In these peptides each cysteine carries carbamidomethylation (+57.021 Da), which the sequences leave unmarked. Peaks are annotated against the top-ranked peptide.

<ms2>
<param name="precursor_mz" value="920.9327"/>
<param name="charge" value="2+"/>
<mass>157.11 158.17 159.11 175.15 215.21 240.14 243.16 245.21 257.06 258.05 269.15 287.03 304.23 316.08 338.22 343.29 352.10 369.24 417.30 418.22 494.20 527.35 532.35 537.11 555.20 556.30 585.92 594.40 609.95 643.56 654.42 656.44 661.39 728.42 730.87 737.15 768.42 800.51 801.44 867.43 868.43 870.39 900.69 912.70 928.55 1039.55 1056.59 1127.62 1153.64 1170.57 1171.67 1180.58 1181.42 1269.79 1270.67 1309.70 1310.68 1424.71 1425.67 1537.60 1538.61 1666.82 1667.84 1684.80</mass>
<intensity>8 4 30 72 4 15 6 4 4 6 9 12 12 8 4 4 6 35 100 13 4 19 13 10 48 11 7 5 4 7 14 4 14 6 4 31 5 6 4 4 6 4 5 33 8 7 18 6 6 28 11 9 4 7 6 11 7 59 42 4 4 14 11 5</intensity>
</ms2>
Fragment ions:
175.15 y1 +R
304.23 y2 +E
417.30 y3 +I
532.35 y4 +D
661.39 y5 +E
594.40 y9^2
737.15 y11^2 +WV
240.14 b2 +[-17.0265]-QQ
369.24 b3 +E
555.20 b4 +W
654.42 b5 +V
768.42 b6 +N
1180.58 b9 +QQR
1309.70 b10 +E
1424.71 b11 +D
1666.82 b13 +IE
157.11 y1-18
800.51 y6-17
928.55 y7-17
1056.59 y8-17
1170.57 y9-17
1269.79 y10-17
352.10 b3-17
527.35 a4
868.43 a7
159.11 imm(W)
418.22 y3+i
556.30 b4+i
1171.67 y9-17+i
1181.42 b9+i
1270.67 y10-17+i
1310.68 b10+i
1425.67 b11+i
1667.84 b13+i
Leading candidate: [-17.0265]-QQEWVNQQREDIER
Posterior probability: 99%
Not ruled out: -
Mods: cyclisation to pyroglutamate on the N-terminus; Formula: C77H117N25O28; Calculated mass: 1839.8500 Da; Mass error: +0.5 ppm; Share of listed intensity explained: 78%; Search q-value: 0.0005; Source protein: Serine/threonine-protein kinase tousled-like 1 (TLK1, Q9UKI8); Taxon: Homo sapiens; Measured neutral mass: 1839.851 Da

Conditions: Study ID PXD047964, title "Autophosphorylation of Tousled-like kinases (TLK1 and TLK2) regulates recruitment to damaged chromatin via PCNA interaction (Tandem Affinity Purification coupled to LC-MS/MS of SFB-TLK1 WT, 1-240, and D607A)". This one is from Homo sapiens. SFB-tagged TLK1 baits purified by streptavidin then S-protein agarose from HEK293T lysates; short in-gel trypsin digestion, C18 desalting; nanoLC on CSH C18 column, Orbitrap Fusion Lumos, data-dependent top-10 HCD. Experimental condition: strain: HEK293T; material: cells; treatment: tandem affinity purification with SFB-TLK1 bait; extract: streptavidin and S-protein affinity purified complexes. Peptides were generated by digestion with trypsin. Spectrometer: Orbitrap Fusion Lumos. MS2 resolution: low (0.5 m/z tolerance).